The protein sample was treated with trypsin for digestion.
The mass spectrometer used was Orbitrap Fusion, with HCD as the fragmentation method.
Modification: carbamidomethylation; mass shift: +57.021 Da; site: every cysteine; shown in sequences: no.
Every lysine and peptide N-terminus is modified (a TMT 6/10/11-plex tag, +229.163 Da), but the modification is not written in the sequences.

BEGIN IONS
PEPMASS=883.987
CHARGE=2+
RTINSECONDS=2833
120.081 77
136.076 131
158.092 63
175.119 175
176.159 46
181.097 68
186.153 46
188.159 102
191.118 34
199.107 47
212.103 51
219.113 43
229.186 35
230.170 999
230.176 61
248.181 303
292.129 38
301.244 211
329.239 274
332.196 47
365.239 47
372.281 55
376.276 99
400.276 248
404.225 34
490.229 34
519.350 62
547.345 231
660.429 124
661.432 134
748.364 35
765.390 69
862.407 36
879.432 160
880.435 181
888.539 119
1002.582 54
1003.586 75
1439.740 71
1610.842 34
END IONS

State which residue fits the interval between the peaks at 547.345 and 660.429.
The gap comes to 113.084. The residue that fits is leucine or isoleucine (L/I), residue mass 113.084.

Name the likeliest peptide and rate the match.
1. VAFLLDNPTYQTR, 99%

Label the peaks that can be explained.
175.12 y1+
404.23 y3+
765.39 y6+
879.43 y7+
329.24 b1+
400.28 b2+
547.35 b3+
660.43 b4+
888.54 b6+
1002.58 b7+
158.09 y1-NH3+
748.36 y6-NH3+
862.41 y7-NH3+
301.24 a1+
372.28 a2+
519.35 a3+
181.10 PT-H2O internal
191.12 AF-CO internal
199.11 PT internal
212.10 NP internal
219.11 AF internal
292.13 YQ internal
332.20 AFL internal
490.23 PTYQ internal
120.08 immonium F
136.08 immonium Y
230.17 cleaved tag

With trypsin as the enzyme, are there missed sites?
Missed sites: 0.

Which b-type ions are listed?
b1, b2, b3, b4, b6 and b7.